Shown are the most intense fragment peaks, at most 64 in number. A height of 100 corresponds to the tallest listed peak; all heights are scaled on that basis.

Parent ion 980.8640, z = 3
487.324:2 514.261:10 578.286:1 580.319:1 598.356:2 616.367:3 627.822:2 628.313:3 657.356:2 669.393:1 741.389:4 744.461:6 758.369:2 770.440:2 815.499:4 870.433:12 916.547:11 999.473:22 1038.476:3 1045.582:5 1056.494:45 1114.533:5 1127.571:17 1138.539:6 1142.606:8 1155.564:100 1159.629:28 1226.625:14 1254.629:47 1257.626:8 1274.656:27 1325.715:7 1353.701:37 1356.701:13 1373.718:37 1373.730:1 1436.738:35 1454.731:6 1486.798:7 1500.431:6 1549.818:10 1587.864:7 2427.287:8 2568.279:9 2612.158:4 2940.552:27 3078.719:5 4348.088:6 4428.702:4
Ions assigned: 1155.564 -> b10; 1254.629 -> b11; 1056.494 -> b9; 1353.701 -> b12; 1436.738 -> b13-H2O; 1159.629 -> y10; 2940.552 -> p; 1274.656 -> y11; 999.473 -> b8; 1127.571 -> a10; 1356.701 -> y12-NH3; 870.433 -> b7; 916.547 -> y8; 514.261 -> b4; 1549.818 -> b14-H2O; 2568.279 -> b23; 1142.606 -> y10-NH3; 1257.626 -> y11-NH3; 2427.287 -> y22; 1486.798 -> y13; 1587.864 -> y14; 744.461 -> y6; 1138.539 -> b10-NH3; 1045.582 -> y9; 741.389 -> b6; 815.499 -> y7; 616.367 -> y5; 1038.476 -> b9-H2O; 598.356 -> y5-H2O; 487.324 -> y4; 627.822 -> b11++; 1373.730 -> y12; 578.286 -> b10++; 580.319 -> y10++
Candidate peptides:
#1 RELDNLEEGVVVTIVDNETAKENILK 99%
Mods: none; Elemental formula: C126H214N34O46; Error: +8.5 ppm; Explained intensity: 83%; Bond coverage: 19 of 25; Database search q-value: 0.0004; Order taken from the database: R1-D4, N5-L6, I24-K26

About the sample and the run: The sample was obtained from Clostridioides difficile 630. Proteolysis: trypsin.